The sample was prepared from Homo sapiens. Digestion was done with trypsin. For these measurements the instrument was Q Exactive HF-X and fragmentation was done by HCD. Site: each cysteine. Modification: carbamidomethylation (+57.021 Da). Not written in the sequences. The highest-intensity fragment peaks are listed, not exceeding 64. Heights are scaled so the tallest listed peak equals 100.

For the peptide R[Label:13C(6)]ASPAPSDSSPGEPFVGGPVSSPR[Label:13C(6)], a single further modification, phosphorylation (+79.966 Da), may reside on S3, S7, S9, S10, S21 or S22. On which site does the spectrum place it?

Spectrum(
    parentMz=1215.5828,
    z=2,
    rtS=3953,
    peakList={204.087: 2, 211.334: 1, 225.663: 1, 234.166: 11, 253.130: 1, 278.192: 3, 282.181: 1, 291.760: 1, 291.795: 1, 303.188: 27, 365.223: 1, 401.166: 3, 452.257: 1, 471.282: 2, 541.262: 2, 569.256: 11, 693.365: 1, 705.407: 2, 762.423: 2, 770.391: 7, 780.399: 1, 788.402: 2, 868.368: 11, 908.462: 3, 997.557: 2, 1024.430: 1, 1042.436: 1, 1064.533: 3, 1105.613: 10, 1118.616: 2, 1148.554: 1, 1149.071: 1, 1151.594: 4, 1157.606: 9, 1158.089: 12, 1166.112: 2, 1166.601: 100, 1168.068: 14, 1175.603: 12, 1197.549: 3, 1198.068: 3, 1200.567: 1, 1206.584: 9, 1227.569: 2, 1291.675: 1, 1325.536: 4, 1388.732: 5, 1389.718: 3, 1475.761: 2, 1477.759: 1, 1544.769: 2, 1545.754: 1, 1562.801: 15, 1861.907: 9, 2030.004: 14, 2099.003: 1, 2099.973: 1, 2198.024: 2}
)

The modification is assigned to S3: R[Label:13C(6)]AS[Phospho]PAPSDSSPGEPFVGGPVSSPR[Label:13C(6)]. The site that agrees with b5 at 569.256, y19 at 1861.907 and y21 at 2030.004 is S3 and not S7. When tested against b5 at 569.256, y16 at 1562.801 and y21 at 2030.004, the placement at S3 holds and the placement at S9 does not. When tested against b5 at 569.256, y16 at 1562.801 and y21 at 2030.004, the placement at S3 holds and the placement at S10 does not.

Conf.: 0.99
Ions assigned: [(278.192, "y2"), (365.223, "y3"), (452.257, "y4"), (705.407, "y7"), (762.423, "y8"), (1105.613, "y11"), (1291.675, "y13"), (1388.732, "y14"), (1475.761, "y15"), (1562.801, "y16"), (1861.907, "y19"), (2030.004, "y21"), (234.166, "b2"), (401.166, "b3"), (569.256, "b5"), (868.368, "b8"), (1042.436, "b10"), (2099.003, "y22-H3PO4"), (303.188, "b3-H3PO4"), (471.282, "b5-H3PO4"), (770.391, "b8-H3PO4"), (1024.430, "b10-H2O"), (1227.569, "b13-H3PO4"), (541.262, "a5"), (1166.601, "precursor-H3PO4++"), (1206.584, "precursor-H2O++")]